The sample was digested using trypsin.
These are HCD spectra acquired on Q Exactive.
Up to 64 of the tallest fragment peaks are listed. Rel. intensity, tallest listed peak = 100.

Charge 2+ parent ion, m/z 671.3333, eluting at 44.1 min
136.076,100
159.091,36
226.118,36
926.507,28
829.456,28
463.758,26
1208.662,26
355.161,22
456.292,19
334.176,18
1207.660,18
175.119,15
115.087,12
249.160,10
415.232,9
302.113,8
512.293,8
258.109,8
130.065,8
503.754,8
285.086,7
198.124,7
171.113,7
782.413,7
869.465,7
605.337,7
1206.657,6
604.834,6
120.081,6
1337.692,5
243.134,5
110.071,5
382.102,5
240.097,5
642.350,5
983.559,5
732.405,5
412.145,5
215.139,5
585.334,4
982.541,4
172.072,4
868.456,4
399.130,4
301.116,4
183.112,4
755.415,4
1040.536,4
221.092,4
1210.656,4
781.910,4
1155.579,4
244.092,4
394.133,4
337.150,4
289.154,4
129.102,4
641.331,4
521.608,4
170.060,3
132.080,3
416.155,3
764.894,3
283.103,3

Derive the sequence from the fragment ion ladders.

Neutral mass 1340.652 Da (precursor m/z 671.3333, 2+).

Start at 19.018 (water plus a proton) and follow the y series from the C-terminus:
y1 175.119: +156.101 = R
y? 456.292: +281.173 = a stretch of undetermined residues
y? 585.334: +129.042 = E
y? 732.405: +147.071 = F
y? 829.456: +97.051 = P
y? 926.507: +97.051 = P
y? 1155.579: +229.072 = a gap (could be D + N, in either order)
Step from the final y ion to the whole peptide (MH+): 186.08 = W

In the b series, reading runs from the N-terminus and begins at a proton (1.007):
b2 302.113: +301.106 = a gap (could be D + W, in either order)
b3 416.155: +114.042 = N

Across the two ladders, b 302.113 to the complement of y 1155.579: 115.03 = D

Sequence with mass gaps: WDNPPFE{281.173}R.

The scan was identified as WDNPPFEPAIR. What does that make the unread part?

281.173 = PAI (calculated 281.174)
The whole peptide comes to 1340.651 Da, against 1340.652 measured.

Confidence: 99%
Peak labels: {"175.119": "y1", "456.292": "y4", "585.334": "y5", "732.405": "y6", "829.456": "y7", "415.232": "y7++", "926.507": "y8", "463.758": "y8++", "1155.579": "y10", "302.113": "b2", "416.155": "b3", "399.130": "b3-NH3", "120.081": "imm. F", "159.091": "imm. W"}